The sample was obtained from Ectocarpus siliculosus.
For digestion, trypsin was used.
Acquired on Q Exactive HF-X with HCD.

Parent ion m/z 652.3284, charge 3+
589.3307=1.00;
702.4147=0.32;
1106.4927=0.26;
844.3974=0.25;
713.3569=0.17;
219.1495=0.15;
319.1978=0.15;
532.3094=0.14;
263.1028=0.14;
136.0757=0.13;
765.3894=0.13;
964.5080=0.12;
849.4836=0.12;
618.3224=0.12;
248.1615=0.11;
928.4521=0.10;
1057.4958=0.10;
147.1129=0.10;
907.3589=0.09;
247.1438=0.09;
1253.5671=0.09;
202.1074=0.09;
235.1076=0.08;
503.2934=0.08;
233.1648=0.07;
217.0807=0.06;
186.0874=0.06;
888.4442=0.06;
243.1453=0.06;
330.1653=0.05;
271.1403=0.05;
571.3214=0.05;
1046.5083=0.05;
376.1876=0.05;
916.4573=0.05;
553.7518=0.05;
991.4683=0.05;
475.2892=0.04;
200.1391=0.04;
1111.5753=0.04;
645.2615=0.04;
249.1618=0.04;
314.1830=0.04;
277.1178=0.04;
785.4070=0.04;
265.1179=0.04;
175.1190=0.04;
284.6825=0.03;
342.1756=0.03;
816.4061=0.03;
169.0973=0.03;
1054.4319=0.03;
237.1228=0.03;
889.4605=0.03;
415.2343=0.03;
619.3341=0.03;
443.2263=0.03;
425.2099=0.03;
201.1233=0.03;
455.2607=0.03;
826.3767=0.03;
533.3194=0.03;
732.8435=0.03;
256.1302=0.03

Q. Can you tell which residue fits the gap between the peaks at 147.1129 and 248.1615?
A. That is a gap of 101.0486, so it matches threonine (T) (residue mass 101.0477).

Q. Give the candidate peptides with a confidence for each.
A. KAPASSGGGMFDFLGGGVATK, secure

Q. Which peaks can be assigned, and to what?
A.
147.1129 → y_1
169.0973 → internal-AP
200.1391 → b_2
201.1233 → y_4-NH3^2
235.1076 → internal-FD-CO
248.1615 → y_2
256.1302 → internal-PAS
263.1028 → internal-FD
271.1403 → internal-GGGV
319.1978 → y_3
376.1876 → internal-DFL
455.2607 → b_5
475.2892 → y_5
532.3094 → y_6
553.7518 → b_12^2
571.3214 → y_7-H2O
589.3307 → y_7
702.4147 → y_8
713.3569 → b_9
816.4061 → a_10
844.3974 → b_10
849.4836 → y_9
964.5080 → y_10
991.4683 → b_11
1106.4927 → b_12
1111.5753 → y_11
1253.5671 → b_13